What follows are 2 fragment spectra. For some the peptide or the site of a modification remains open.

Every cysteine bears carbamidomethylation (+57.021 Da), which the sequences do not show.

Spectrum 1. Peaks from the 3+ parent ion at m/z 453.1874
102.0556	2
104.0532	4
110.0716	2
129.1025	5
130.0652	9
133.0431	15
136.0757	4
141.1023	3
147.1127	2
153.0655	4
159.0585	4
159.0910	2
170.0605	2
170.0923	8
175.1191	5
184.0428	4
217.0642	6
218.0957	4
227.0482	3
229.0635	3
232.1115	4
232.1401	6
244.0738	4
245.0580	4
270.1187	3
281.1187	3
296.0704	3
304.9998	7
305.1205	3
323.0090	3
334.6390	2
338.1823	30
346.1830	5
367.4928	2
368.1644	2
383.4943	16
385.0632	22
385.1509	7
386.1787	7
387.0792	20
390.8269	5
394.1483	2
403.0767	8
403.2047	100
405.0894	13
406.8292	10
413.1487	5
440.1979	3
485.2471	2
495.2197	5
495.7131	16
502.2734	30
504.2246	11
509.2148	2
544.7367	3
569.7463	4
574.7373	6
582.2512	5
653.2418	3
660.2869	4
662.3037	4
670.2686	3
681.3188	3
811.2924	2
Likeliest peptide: M[Oxidation]MRCTCVGNGR
Chance of being right: 0.45
Also possible: MM[Oxidation]RCTCVGNGR (0.45)
The peaks do not settle the modification site.
Peaks accounted for for the first candidate:
- imm. M, 104.0532
- imm. C(cam), 133.0431
- y1, 175.1191
- b3²⁺, 218.0957
- y2, 232.1401
- y3, 346.1830
- y4-NH3, 386.1787
- y4, 403.2047
- y5-NH3, 485.2471
- y5, 502.2734
- y6, 662.3037

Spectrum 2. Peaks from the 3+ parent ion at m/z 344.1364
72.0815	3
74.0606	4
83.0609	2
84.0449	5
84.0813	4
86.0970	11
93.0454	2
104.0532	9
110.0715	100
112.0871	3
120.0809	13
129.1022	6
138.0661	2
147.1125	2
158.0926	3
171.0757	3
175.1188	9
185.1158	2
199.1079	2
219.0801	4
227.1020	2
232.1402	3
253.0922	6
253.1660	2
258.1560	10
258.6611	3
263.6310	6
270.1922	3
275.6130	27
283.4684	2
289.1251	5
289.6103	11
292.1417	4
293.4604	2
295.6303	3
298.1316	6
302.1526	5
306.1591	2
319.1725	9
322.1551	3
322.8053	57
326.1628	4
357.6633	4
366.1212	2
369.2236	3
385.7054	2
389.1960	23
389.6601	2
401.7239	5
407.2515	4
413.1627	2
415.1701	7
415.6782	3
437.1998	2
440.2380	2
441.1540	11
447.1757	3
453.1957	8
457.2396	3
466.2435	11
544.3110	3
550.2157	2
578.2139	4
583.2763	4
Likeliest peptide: HDMGHM[Oxidation]MR
Chance of being right: 0.55
Also possible: HDMGHMM[Oxidation]R (0.45)
The peaks do not settle the modification site.
Peaks accounted for for the first candidate:
- imm. M, 104.0532
- imm. H, 110.0715
- imm. R-NH3, 112.0871
- y1-NH3, 158.0926
- y1, 175.1188
- y3²⁺, 227.1020
- b2, 253.0922
- y4-CH4SO²⁺, 263.6310
- b5²⁺, 289.6103
- y4²⁺, 295.6303
- y2, 306.1591
- precursor-CH4SO³⁺, 322.8053
- y6-CH4SO²⁺, 357.6633
- b3-H2O, 366.1212
- y3-CH4SO, 389.1960
- y6²⁺, 389.6601
- a4, 413.1627
- b4, 441.1540
- y7²⁺, 447.1757
- y3, 453.1957
- a5, 550.2157
- b5, 578.2139
- y5-CH4SO, 583.2763

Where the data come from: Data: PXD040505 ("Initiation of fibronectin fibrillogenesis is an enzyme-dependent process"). Sample organism: Homo sapiens. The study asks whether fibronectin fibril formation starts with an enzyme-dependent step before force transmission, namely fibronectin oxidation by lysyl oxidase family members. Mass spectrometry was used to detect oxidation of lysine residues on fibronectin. Proteolysis was carried out with trypsin. Fragmentation = HCD.